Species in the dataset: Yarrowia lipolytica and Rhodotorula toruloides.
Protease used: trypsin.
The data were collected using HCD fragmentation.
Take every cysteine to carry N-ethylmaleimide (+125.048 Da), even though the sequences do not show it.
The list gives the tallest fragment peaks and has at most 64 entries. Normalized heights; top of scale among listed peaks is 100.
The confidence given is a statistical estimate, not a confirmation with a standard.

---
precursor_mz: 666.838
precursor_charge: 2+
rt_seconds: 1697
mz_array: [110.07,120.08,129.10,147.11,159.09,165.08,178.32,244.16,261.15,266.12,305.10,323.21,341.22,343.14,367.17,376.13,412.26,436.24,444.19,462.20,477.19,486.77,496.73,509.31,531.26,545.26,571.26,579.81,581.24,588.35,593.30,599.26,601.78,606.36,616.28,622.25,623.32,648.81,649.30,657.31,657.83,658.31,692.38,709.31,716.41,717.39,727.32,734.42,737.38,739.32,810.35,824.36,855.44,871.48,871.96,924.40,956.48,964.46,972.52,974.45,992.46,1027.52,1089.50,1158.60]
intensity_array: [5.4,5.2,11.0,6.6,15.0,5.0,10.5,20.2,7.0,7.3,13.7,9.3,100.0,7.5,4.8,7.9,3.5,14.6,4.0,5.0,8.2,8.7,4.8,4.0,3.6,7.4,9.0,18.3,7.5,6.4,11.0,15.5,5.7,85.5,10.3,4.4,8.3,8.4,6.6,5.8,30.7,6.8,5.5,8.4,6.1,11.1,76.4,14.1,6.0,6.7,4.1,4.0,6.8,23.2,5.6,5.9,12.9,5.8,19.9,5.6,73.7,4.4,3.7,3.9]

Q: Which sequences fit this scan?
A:
1. SSWTHQPPAPPK, probability 99%

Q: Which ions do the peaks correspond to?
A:
mz,ion
147.11,y1
244.16,y2
341.22,y3
412.26,y4
509.31,y5
606.36,y6
734.42,y7
871.48,y8
436.24,y8++
972.52,y9
486.77,y9++
1158.60,y10
579.81,y10++
623.32,y11++
462.20,b4
599.26,b5
727.32,b6
824.36,b7
992.46,b9
496.73,b9++
1089.50,b10
545.26,b10++
129.10,y1-H2O
323.21,y3-H2O
717.39,y7-NH3
343.14,b3-H2O
444.19,b4-H2O
581.24,b5-H2O
709.31,b6-H2O
974.45,b9-H2O
571.26,a5
964.46,a9
657.83,precursor-H2O++
266.12,int(HQ)
367.17,int(THQ)
110.07,imm(H)
159.09,imm(W)

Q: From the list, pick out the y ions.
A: y1, y2, y3, y4, y5, y6, y7, y8, y9, y10 and y11.

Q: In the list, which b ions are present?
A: b4, b5, b6, b7, b9 and b10.

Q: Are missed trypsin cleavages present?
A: None present.

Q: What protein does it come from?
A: Uncharacterized protein (FGENESH: predicted gene_14.134, A0A0K3CP07, Rhodotorula toruloides), residues 227 to 238.